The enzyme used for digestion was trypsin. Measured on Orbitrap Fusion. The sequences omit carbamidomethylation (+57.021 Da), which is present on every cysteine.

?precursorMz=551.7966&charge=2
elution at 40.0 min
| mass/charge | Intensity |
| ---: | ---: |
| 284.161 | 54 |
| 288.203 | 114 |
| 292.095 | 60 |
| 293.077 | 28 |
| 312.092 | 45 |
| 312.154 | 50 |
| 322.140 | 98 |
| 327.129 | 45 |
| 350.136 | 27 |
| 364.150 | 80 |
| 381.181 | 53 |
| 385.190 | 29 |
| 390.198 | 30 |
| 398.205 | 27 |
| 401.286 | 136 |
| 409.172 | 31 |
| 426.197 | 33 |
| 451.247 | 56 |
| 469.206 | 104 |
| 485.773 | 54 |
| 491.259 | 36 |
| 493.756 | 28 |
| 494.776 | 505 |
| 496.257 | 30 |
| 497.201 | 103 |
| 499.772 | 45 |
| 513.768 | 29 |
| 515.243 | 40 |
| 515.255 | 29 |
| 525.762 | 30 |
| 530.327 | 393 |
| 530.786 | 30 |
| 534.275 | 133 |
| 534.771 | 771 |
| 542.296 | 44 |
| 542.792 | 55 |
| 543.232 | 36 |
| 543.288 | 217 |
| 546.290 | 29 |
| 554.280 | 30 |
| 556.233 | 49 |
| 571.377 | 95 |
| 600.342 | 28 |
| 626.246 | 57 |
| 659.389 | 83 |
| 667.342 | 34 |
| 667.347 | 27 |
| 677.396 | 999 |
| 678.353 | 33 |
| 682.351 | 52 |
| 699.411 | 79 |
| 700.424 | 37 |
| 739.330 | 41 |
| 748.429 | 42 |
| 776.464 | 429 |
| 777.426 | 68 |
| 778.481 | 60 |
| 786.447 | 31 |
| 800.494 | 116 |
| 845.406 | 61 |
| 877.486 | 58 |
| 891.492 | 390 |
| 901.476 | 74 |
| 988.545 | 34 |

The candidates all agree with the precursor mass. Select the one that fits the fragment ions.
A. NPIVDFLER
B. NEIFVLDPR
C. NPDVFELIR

C, namely NPDVFELIR. b and y ion matches: 3 for A, 2 for B and 10 for C.

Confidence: 99%
Peak identities:
y2: 288.203
int(PDV): 312.154
b3: 327.129
int(FEL): 390.198
a4: 398.205
y3: 401.286
b4-NH3: 409.172
b4: 426.197
y8-H2O 2+: 485.773
y8 2+: 494.776
y4: 530.327
parent-H2O 2+: 542.792
parent-NH3 2+: 543.288
b5-NH3: 556.233
y5-H2O: 659.389
y5: 677.396
y6: 776.464
y7: 891.492
y8: 988.545